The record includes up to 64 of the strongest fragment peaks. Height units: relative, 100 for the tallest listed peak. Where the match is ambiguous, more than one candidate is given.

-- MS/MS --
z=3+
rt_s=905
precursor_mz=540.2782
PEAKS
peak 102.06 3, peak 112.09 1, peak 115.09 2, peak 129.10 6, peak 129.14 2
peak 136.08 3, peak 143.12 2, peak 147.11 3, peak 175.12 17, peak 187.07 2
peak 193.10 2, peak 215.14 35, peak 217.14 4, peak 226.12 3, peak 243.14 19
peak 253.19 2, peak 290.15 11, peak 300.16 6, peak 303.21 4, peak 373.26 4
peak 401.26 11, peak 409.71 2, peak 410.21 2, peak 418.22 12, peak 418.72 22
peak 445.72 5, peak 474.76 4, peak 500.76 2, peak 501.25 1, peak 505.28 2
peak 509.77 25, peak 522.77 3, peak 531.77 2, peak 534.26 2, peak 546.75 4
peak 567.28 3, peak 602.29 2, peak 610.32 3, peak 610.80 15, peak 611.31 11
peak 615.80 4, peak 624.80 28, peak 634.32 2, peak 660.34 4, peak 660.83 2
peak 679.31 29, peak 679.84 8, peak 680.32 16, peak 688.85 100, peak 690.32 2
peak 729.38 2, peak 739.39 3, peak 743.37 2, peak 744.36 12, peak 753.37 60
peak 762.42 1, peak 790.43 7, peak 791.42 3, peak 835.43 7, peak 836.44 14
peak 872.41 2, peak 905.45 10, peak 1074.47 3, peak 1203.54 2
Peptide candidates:
1. IEGVSDLRDESDRK 99%
Formula: C65H111N21O27
From protein: DNA gyrase subunit A (gyrA, A0A4P6HF42)
Measured neutral mass: 1617.813 Da
Residues whose order the peaks leave open: R8-D9, S11-D12
Identified fragments: 688.85 = y_12++; 753.37 = y_13++; 215.14 = a_2; 509.77 = y_8++; 243.14 = b_2; 610.80 = y_10++; 744.36 = y_13-H2O++; 905.45 = y_7; 679.84 = y_12-H2O++; 300.16 = b_3; 129.10 = y_1-H2O; 303.21 = y_2; 660.34 = y_11++; 102.06 = imm(E); 567.28 = y_9++; 147.11 = y_1; 634.32 = y_5; 505.28 = y_4; 500.76 = y_8-H2O++; 187.07 = internal EG; 602.29 = y_10-NH3++; 501.25 = y_8-NH3++; 112.09 = imm(R-NH3)

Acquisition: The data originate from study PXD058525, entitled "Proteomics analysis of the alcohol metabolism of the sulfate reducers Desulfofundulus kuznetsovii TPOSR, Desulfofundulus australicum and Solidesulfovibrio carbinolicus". Experimental condition: material: cells; genotype: wild type; treatment: electron donor: methanol; dose: 20 mM; medium: sulfate basal medium with cobalt and vitamin B12; time: mid-exponential phase. Digestion enzyme: trypsin. Acquisition: HCD on Orbitrap Exploris 480.